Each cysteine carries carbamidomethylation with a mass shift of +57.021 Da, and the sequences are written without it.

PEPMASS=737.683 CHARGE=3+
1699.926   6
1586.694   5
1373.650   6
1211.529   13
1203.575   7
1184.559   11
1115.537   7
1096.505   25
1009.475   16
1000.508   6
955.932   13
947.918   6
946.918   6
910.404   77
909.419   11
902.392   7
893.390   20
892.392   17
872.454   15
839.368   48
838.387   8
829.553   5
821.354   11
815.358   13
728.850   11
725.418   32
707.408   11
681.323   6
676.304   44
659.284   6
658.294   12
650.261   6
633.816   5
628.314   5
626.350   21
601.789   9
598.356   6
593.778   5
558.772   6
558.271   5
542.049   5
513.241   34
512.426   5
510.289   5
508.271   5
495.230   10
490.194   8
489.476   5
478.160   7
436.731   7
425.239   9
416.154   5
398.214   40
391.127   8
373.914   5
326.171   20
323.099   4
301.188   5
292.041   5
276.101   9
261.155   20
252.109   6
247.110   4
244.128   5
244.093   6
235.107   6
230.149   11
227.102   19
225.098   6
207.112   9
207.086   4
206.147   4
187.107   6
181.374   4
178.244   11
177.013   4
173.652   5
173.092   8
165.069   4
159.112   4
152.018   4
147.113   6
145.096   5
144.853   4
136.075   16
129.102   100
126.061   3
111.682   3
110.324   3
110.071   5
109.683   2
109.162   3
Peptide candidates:
* ATKPEVVM(+15.99)QDSVAYYN(+0.98)HNK	very high
PTMs: oxidation on M8 and deamidation on N16
Molecular formula: C96H147N25O33S
Calculated mass: 2210.0314 Da
Share of listed intensity explained: 74%
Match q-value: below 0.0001
Measured neutral mass: 2210.027 Da
Matched peaks: H immonium at 110.071 | y1-H2O at 129.102 | Y immonium at 136.075 | a2 at 145.096 | y1 at 147.113 | int SV-CO at 159.112 | b2 at 173.092 | int SV at 187.107 | int AY-CO at 207.112 | int PE at 227.102 | int TK at 230.149 | int AY at 235.107 | int QD at 244.093 | y2-NH3 at 244.128 | int VM(+15.99) at 247.110 | int HN at 252.109 | y2 at 261.155 | int M(+15.99)Q at 276.101 | b3 at 301.188 | int PEV at 326.171 | int M(+15.99)QD at 391.127 | y3 at 398.214 | int YN(+0.98)H at 416.154 | int PEVV at 425.239 | b8(2+) at 436.731 | int M(+15.99)QDS at 478.160 | int VM(+15.99)QD at 490.194 | y4-H2O at 495.230 | y4 at 513.241 | b10(2+) at 558.271 | b10(2+) iso1 at 558.772 | a6 at 598.356 | b11(2+) at 601.789 | b6 at 626.350 | y5-NH3 at 659.284 | y5 at 676.304 | b7-H2O at 707.408 | b7 at 725.418 | y6 at 839.368 | b8 at 872.454 | y7 at 910.404 | y16-H2O(2+) at 946.918 | y16(2+) at 955.932 | b9 at 1000.508 | y8 at 1009.475 | y9 at 1096.505 | b10 at 1115.537 | b11-H2O at 1184.559 | y10 at 1211.529

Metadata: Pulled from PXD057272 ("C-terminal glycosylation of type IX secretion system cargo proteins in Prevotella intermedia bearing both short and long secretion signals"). The sample comes from Prevotella intermedia ATCC 25611 = DSM 20706. The digest was prepared with trypsin. Run on Orbitrap Fusion Lumos, fragmented with HCD.